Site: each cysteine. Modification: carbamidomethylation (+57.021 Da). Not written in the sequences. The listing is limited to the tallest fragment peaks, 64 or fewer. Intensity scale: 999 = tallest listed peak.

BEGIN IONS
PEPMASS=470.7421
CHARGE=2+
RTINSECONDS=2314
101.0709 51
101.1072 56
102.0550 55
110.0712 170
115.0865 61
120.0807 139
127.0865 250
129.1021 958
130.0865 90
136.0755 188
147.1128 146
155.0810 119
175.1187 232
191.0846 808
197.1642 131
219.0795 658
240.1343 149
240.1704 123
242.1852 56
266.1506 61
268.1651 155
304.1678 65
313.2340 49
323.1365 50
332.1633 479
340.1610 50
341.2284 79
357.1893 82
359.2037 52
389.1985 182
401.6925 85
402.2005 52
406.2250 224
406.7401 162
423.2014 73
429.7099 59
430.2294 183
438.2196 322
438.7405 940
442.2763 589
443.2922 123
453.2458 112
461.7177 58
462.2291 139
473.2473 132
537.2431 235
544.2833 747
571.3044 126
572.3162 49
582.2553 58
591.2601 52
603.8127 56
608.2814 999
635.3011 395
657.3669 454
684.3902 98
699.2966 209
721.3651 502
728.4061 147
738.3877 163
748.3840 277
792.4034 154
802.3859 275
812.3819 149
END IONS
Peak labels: {"175.12": "y1 +R", "699.30": "y5", "812.38": "y6 +I", "242.19": "b2 +KI", "635.30": "y5-CH4SO", "748.38": "y6-CH4SO", "101.11": "a1", "438.74": "parent-CH4SO²⁺", "462.23": "parent-NH3²⁺"}
Best candidate: KIMM[+15.9949]M[+15.9949]VR
Assignment confidence: 0.40
Could also be: KIM[+15.9949]MM[+15.9949]VR 0.30; KIM[+15.9949]M[+15.9949]MVR 0.15
Localization is not certain.
Probable second peptide in the scan: M[+15.9949]AIANTM[+15.9949]R (2+), giving b2 219.08, b3 332.16, y3 423.20, y4 537.24, y5 608.28, y6 721.37, y7 792.40

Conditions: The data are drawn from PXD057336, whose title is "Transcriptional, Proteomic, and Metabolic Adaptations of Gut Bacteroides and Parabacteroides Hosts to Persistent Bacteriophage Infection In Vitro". Protein digestion was performed with trypsin. Acquisition: HCD on Orbitrap Exploris 480.